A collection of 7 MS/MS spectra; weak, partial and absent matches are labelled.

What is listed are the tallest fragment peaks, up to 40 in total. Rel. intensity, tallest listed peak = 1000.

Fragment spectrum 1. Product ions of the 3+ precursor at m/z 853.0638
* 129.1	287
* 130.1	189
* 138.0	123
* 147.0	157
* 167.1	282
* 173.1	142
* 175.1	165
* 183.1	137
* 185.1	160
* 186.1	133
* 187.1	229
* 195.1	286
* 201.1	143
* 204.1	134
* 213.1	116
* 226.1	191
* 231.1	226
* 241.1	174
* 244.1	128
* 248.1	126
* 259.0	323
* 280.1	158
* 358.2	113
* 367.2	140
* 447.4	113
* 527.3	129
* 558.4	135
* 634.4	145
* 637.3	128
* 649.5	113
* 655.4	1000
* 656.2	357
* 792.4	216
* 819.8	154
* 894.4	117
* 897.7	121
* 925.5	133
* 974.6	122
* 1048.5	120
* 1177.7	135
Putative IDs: no peptide assigned

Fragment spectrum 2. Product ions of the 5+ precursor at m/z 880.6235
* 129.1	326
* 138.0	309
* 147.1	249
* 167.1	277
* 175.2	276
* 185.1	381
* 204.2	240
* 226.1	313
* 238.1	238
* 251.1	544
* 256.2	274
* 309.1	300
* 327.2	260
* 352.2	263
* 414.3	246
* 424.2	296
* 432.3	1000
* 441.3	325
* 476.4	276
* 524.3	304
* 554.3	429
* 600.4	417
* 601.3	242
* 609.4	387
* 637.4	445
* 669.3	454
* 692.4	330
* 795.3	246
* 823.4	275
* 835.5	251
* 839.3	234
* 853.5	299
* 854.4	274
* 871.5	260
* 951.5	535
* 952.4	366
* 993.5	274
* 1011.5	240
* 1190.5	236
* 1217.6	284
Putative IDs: none found

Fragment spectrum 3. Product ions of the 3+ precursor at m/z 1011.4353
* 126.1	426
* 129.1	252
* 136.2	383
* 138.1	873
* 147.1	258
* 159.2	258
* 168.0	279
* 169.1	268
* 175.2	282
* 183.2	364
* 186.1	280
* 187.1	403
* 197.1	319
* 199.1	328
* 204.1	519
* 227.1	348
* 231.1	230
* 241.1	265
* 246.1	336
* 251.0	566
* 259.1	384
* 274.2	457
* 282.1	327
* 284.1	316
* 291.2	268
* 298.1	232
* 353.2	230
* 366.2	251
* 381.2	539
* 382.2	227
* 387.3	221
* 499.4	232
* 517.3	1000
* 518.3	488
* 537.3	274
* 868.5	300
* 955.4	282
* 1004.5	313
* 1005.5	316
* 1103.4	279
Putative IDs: unassigned

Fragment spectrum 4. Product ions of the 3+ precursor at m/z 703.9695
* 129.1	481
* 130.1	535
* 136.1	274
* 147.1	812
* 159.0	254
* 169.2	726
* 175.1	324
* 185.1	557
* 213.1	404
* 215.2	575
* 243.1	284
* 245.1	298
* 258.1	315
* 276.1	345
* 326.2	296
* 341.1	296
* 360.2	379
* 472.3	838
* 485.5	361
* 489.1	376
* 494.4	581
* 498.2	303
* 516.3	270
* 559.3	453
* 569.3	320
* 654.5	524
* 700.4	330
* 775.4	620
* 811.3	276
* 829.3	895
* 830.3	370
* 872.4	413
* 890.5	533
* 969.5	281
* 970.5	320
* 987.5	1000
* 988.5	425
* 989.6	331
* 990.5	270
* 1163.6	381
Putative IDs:
  ASLS(ph)PM(ox)DEPVPDSESPVEK (95%)
Chemical formula: C85H137N20O38PS; Order taken from the database: A1-S2, L3-V10, S13-E14, P16-V17
What each peak is: 129.1 y1-H2O; 147.1 y1; 159.0 b2; 276.1 y2; 341.1 b4-H3PO4; 472.3 y4; 494.4 y9^2+; 559.3 y5; 700.4 b7-H3PO4; 775.4 y7; 829.3 b8-H3PO4; 830.3 b8-H3PO4 13C; 890.5 y8; 969.5 y9-H2O; 987.5 y9; 988.5 y9 13C

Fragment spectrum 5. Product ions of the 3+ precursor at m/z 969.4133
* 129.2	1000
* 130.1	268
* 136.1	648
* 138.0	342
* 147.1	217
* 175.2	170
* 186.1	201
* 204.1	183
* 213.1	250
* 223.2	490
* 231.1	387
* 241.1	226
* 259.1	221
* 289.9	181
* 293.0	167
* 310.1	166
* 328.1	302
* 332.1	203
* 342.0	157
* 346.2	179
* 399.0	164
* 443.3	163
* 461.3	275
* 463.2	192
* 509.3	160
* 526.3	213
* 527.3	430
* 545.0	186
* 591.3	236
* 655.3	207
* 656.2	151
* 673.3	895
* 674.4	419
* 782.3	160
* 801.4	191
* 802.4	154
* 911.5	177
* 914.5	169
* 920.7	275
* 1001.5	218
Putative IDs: not identified

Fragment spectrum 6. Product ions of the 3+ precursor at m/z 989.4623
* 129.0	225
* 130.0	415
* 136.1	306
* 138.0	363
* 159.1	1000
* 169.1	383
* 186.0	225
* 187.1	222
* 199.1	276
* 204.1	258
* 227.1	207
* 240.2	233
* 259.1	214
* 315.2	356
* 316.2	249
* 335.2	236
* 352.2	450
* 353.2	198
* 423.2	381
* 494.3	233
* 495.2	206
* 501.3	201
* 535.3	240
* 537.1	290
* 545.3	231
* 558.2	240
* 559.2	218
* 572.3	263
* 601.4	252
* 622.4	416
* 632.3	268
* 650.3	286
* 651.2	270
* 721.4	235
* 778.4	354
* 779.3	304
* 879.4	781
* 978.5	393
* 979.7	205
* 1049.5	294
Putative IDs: unassigned

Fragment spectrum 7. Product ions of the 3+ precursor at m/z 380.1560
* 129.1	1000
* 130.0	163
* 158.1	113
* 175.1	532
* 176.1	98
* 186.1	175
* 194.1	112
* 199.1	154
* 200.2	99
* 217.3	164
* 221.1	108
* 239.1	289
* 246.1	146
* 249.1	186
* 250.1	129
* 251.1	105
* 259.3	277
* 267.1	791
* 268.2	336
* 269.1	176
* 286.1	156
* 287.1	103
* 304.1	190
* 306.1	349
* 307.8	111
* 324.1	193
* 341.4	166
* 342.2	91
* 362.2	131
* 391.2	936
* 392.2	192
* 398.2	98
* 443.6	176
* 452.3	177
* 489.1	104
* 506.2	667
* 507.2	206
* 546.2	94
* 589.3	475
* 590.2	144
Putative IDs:
  HEGKT(ph)DSER (99%)
Chemical formula: C41H68N15O21P; Order taken from the database: H1-E2, K4-T5
What each peak is: 158.1 y1-NH3; 175.1 y1; 239.1 a2; 249.1 b2-H2O; 267.1 b2; 286.1 y2-H2O; 304.1 y2; 306.1 b3-H2O; 324.1 b3; 391.2 y3; 392.2 y3 13C; 452.3 b4 or y8-H3PO4^2+; 506.2 y4; 507.2 y4 13C; 589.3 y5-H3PO4; 590.2 y5-H3PO4 13C

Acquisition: Organism(s): Mus musculus. Spectra from Orbitrap Fusion Lumos. Fragments were measured at unit resolution, so match them within 0.5 m/z.